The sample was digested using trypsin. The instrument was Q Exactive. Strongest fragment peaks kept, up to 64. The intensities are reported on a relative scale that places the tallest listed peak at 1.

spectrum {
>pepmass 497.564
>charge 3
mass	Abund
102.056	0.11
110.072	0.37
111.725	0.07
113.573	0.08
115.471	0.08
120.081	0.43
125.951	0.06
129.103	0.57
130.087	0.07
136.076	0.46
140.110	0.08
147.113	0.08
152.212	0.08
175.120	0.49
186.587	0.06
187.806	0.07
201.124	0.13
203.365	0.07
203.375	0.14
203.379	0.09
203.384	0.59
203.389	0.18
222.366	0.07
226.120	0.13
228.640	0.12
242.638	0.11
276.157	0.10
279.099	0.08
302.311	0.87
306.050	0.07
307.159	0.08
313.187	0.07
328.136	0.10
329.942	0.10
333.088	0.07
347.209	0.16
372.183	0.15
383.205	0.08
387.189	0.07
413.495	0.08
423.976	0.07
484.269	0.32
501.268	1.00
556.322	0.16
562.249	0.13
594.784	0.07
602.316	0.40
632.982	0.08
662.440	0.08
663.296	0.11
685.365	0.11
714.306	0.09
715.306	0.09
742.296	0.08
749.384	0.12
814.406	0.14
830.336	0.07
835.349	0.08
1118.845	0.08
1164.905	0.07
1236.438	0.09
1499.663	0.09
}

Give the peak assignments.
147.113 y(1)+; 276.157 y(2)+; 501.268 y(4)+; 602.316 y(5)+; 749.384 y(6)+; 328.136 b(5)++; 742.296 b(6)+; 129.103 y(1)-H2O+; 130.087 y(1)-NH3+; 387.189 y(3)-NH3+; 714.306 a(6)+; 102.056 imm. E; 110.072 imm. H; 120.081 imm. F

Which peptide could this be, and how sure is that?
KHC(+57.02)NDSFTPQEK
Conf.: firm, 99%
Other candidates: none found

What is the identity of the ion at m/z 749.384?
m/z 749.384 = y(6)+; the last 6 residues (FTPQEK), charge 1+.

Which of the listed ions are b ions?
b5 and b6.